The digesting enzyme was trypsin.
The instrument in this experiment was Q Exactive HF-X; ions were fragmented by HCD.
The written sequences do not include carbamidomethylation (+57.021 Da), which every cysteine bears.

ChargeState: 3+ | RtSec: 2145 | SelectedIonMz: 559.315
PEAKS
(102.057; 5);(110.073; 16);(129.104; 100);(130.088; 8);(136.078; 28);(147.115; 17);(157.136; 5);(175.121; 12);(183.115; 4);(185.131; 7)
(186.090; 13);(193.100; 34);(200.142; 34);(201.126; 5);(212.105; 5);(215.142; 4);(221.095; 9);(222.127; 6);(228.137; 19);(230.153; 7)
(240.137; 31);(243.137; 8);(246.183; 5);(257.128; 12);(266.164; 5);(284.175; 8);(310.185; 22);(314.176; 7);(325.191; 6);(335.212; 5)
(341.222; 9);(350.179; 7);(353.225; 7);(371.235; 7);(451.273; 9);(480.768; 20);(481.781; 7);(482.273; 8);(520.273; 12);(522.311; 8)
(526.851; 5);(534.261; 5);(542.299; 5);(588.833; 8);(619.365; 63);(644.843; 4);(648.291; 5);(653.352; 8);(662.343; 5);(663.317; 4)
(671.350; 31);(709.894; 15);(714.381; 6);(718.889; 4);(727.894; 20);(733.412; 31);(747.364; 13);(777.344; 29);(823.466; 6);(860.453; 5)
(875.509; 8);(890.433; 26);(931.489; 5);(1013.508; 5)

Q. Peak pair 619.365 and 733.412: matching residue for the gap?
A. The two peaks differ by 114.047; this matches asparagine (N), residue mass 114.043.

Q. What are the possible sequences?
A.
1. EKIEVDTKNPAYIR (prob. 99%)

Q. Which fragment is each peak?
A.
619.365 y5
733.412 y6
240.137 b2-18
136.078 Y immonium
310.185 y5^2+
709.894 y12^2+
175.121 y1
451.273 y3
588.833 y10^2+
522.311 y4
482.273 b4-18
653.352 y11^2+
353.225 b3-18
481.781 y8^2+
230.153 a2
371.235 b3
714.381 b6
102.057 a1
644.843 y11-17^2+

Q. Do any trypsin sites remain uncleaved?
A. The number of missed sites is 2: after K2 and K8.

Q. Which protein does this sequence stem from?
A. Response regulator transcription factor (RAK27_08885, A0AAW9JQ28, Carnobacterium maltaromaticum), residues 212 to 225.

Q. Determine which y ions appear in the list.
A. y1, y3, y4, y5, y6, y8, y10, y11 and y12.